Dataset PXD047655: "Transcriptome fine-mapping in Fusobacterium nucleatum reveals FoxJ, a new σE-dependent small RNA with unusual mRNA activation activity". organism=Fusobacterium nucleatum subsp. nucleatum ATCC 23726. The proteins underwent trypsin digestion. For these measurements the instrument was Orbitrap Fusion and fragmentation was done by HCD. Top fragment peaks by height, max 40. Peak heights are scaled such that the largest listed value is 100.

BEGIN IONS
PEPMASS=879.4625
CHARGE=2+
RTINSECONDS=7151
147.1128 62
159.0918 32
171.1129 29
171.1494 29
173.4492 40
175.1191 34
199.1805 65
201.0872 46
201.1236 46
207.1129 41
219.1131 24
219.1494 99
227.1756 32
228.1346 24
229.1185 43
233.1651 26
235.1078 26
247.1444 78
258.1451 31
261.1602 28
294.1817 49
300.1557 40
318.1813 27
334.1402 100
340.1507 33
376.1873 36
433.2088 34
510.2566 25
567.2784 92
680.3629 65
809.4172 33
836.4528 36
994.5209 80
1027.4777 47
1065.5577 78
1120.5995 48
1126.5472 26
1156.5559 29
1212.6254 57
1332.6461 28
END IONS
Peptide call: VFADLFAGTGVIGSEFK
ID confidence: firm
Modified residues: none
Precursor error: +3.9 ppm
Share of listed intensity explained: 66%
Source protein: site-specific DNA-methyltransferase (adenine-specific) (HMPREF0397_1795, D5RF10)
Precursor neutral mass: 1756.910 Da
Residues the ladder does not order: V1-F2, G8-T9, G10-V11, S14-E15
Peak annotations:
m/z 334.1402: internal FAD
m/z 219.1494: a2
m/z 567.2784: y5
m/z 994.5209: y10
m/z 247.1444: b2
m/z 1065.5577: y11
m/z 680.3629: y6
m/z 147.1128: y1
m/z 1212.6254: y12
m/z 294.1817: y2
m/z 201.1236: internal DL-CO
m/z 229.1185: internal DL
m/z 300.1557: internal ADL
m/z 376.1873: internal DLF
m/z 836.4528: y8
m/z 433.2088: b4
m/z 258.1451: internal TGV
m/z 171.1129: internal IG
m/z 261.1602: internal LF
m/z 318.1813: b3
m/z 233.1651: internal LF-CO
m/z 510.2566: y4
m/z 219.1131: internal FA